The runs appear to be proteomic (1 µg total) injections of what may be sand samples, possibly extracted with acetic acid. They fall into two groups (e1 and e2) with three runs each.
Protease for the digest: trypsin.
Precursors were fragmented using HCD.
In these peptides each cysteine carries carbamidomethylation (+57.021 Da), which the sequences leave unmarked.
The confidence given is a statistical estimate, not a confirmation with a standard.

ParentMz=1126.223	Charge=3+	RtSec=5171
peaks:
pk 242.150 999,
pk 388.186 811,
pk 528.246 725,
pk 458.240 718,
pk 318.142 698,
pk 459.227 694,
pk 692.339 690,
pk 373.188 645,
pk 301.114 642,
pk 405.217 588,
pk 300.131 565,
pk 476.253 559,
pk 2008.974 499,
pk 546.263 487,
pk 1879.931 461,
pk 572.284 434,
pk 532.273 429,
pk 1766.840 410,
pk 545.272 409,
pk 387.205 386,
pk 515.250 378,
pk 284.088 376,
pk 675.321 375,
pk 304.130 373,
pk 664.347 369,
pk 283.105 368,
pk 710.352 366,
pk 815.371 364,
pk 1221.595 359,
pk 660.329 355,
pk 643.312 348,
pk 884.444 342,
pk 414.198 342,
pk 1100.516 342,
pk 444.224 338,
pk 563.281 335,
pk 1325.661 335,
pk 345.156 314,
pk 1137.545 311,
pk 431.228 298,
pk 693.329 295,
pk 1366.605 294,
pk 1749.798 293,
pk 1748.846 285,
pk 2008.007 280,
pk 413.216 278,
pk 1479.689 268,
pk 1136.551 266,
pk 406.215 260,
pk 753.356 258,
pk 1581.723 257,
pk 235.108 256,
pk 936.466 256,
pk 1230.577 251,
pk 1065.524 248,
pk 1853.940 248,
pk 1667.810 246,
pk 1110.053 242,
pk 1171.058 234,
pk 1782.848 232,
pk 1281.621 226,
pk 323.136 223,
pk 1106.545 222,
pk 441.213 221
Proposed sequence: QIYASFPQFAQQDGIDEHLTSVLQQTLNGQ - 90%
Mods: none
Elemental formula: C149H226N40O50
Monoisotopic mass: 3375.6371 Da
Bonds covered: 12 of 29
Measured neutral mass: 3375.647 Da
Residues the ladder does not order: Q1-I2, P7-Q8, F9-Q11, Q12-G14, I15-Q24, N28-Q30
Peak annotations: b(2) (242.150), b(3)-NH3 (388.186), b(4)-H2O (458.240), y(3) (318.142), b(4)-NH3 (459.227), b(6)-H2O (692.339), int(FPQ) (373.188), y(3)-NH3 (301.114), b(3) (405.217), y(3)-H2O (300.131), b(4) (476.253), b(5)-NH3 (546.263), int(PQFAQ) (572.284), y(5) (532.273), b(5)-H2O (545.272), b(3)-H2O (387.205), y(5)-NH3 (515.250), b(6) (710.352), y(22)(2+) (1221.595), y(6) (660.329), y(6)-NH3 (643.312), y(8)-NH3 (884.444), y(4)-NH3 (414.198), int(PQFA) (444.224), b(5) (563.281), y(24)-NH3(2+) (1325.661), b(10)-NH3+i (1137.545), y(4) (431.228), b(6)-NH3 (693.329), y(4)-H2O (413.216), b(10)-NH3 (1136.551), b(14) (1581.723), int(YA) (235.108), b(9)-NH3 (1065.524), b(11) (1281.621)